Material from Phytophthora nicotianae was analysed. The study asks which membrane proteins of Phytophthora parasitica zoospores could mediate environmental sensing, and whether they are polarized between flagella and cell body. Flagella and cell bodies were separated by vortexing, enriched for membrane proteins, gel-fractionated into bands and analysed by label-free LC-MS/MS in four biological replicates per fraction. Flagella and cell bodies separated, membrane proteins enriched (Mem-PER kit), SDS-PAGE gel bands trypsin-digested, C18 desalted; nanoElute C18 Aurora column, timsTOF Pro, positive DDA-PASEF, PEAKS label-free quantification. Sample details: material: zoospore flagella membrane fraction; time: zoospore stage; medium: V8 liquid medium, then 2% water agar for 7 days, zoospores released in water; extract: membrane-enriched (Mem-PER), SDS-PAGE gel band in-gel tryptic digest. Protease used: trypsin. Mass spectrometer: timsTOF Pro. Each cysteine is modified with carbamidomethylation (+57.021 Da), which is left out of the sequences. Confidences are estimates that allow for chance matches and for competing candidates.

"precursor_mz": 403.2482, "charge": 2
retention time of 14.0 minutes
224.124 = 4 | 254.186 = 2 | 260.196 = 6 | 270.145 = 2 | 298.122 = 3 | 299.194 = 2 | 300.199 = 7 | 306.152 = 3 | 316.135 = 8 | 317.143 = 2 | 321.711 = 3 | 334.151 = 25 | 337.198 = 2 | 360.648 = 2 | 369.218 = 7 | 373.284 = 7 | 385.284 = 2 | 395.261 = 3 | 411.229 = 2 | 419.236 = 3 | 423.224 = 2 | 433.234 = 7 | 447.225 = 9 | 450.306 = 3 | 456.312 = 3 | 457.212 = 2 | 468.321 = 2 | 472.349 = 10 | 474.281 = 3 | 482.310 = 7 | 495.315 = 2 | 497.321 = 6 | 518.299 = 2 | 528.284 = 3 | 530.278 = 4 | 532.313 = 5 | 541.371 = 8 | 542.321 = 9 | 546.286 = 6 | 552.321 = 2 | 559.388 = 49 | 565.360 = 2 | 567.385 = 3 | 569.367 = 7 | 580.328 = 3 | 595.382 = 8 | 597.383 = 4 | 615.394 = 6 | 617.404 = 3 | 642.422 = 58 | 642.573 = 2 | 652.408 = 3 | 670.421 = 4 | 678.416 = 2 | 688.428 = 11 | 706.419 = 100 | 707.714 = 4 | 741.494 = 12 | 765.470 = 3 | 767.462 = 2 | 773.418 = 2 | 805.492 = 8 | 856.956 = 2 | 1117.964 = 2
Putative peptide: VM[Oxidation]SVLIK (confidence 0.99)
PTMs: oxidation on M2; Elemental formula: C36H68N8O10S; Intensity explained: 57%; Bonds covered: 5 of 6; Order not shown by the fragments: I6-K7
Matched peaks:
- y2, 260.196
- b3-CH4SO, 270.145
- a3, 306.152
- b3-H2O, 316.135
- y3, 373.284
- internal M[Oxidation]SVL, 447.225
- y4, 472.349
- a5, 518.299
- b5-H2O, 528.284
- y5-H2O, 541.371
- b5, 546.286
- y5, 559.388
- b6-CH4SO, 595.382
- y6-CH4SO, 642.422
- y6, 706.419